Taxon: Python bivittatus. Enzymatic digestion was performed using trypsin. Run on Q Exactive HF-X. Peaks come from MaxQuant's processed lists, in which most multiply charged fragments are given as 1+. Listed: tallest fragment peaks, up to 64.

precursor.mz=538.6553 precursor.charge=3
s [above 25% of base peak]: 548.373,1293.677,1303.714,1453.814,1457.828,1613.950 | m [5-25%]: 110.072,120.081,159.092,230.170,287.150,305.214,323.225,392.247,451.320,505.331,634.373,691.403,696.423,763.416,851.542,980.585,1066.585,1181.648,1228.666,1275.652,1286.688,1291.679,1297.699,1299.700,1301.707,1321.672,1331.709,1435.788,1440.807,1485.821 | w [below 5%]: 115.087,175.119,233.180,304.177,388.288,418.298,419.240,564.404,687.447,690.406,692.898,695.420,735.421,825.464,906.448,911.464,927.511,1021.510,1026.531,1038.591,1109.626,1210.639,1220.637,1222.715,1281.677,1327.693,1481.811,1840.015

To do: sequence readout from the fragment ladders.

Since the precursor at m/z 538.6553 has charge 3+, its neutral mass is 1612.944 Da.

y ions read from the C-terminal end; the starting point is water plus a proton (19.018):
y1 451.320: +432.302 = K(+304.21)
y2 548.373: +97.053 = P
y4 851.542: +303.169 = a gap, perhaps F + R
y5 980.585: +129.043 = E
y6 1109.626: +129.041 = E
y7 1222.715: +113.089 = L/I
From the last y ion to the intact peptide (MH+): 391.24 = S with the terminal +304.21

b ions: N-terminus first, starting mass one proton (1.007):
b1 392.247: +391.240 = S with the terminal +304.21
b2 505.331: +113.084 = L/I
b3 634.373: +129.042 = E
b4 763.416: +129.043 = E
b6 1066.585: +303.169 = a gap, perhaps F + R
From the last b ion up to MH+ less water: 529.36 = a gap, perhaps K(+304.21) + P

These singly charged ions give only part of the sequence: (tmtpro)-SLEE[gap 303.169]PK(tmtpro). Leu and Ile weigh the same, so both are written L.

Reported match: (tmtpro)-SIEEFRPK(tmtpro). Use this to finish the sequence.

FR accounts for the 303.169 gap (calc. 303.170).
Peptide mass: 1612.943 Da (calculated).

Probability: 99%
Marked peaks: 451.320: y(1) | 548.373: y(2) | 851.542: y(4) | 980.585: y(5) | 1109.626: y(6) | 1222.715: y(7) | 392.247: b(1) | 505.331: b(2) | 634.373: b(3) | 763.416: b(4) | 1066.585: b(6) | 687.447: y(3)-NH3 | 735.421: a(4) | 1038.591: a(6) | 1613.950: p | 120.081: immonium F | 305.214: intact tag